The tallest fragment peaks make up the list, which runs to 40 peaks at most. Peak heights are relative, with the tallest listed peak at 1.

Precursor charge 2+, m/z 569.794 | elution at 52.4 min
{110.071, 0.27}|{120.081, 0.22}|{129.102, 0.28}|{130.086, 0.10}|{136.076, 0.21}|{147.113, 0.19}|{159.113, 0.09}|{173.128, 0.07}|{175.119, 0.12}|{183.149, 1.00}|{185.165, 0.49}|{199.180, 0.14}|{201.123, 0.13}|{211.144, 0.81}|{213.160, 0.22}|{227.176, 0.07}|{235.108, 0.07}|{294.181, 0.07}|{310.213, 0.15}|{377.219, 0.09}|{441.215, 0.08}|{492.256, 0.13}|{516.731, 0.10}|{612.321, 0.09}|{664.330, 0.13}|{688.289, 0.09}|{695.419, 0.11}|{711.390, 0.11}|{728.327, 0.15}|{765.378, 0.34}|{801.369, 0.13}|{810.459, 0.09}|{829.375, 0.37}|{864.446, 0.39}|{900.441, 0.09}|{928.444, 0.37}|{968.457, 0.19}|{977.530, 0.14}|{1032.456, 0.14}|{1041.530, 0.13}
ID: PLVTSAEM[+15.9949]FK 0.99
Mods: oxidation on M8
Elemental formula: C51H83N11O16S
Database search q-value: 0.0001
Order taken from the database: S5-E7
What each peak is:
{110.071, 0.27} [n/a]|{120.081, 0.22} [F immonium]|{129.102, 0.28} [y1-H2O]|{130.086, 0.10} [y1-NH3]|{136.076, 0.21} [n/a]|{147.113, 0.19} [y1]|{159.113, 0.09} [n/a]|{173.128, 0.07} [VT-CO internal]|{175.119, 0.12} [n/a]|{183.149, 1.00} [a2]|{185.165, 0.49} [LV-CO internal]|{199.180, 0.14} [n/a]|{201.123, 0.13} [VT internal]|{211.144, 0.81} [b2]|{213.160, 0.22} [LV internal]|{227.176, 0.07} [n/a]|{235.108, 0.07} [n/a]|{294.181, 0.07} [y2]|{310.213, 0.15} [b3]|{377.219, 0.09} [y3-CH4SO]|{441.215, 0.08} [y3]|{492.256, 0.13} [n/a]|{516.731, 0.10} [n/a]|{612.321, 0.09} [n/a]|{664.330, 0.13} [y6-CH4SO]|{688.289, 0.09} [n/a]|{695.419, 0.11} [n/a]|{711.390, 0.11} [n/a]|{728.327, 0.15} [y6]|{765.378, 0.34} [y7-CH4SO]|{801.369, 0.13} [n/a]|{810.459, 0.09} [n/a]|{829.375, 0.37} [y7]|{864.446, 0.39} [y8-CH4SO]|{900.441, 0.09} [n/a]|{928.444, 0.37} [y8]|{968.457, 0.19} [n/a]|{977.530, 0.14} [y9-CH4SO]|{1032.456, 0.14} [n/a]|{1041.530, 0.13} [y9]
Another precursor seems to contribute: RDDVDSLVVVTAQHR, 3+, precursor 570.64. Ions: 175.119: y1; 612.321: y5; 688.289: b6; 711.390: y6; 801.369: b7; 810.459: y7; 900.441: b8

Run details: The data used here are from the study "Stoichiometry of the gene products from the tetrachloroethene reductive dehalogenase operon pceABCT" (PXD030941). The sample under study is from Dehalobacter restrictus. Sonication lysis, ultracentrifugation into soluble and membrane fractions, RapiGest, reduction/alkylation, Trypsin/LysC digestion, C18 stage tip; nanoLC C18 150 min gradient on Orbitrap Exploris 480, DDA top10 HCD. Cleavage enzyme: trypsin. The spectra come from Orbitrap Exploris 480, and fragmentation was by HCD.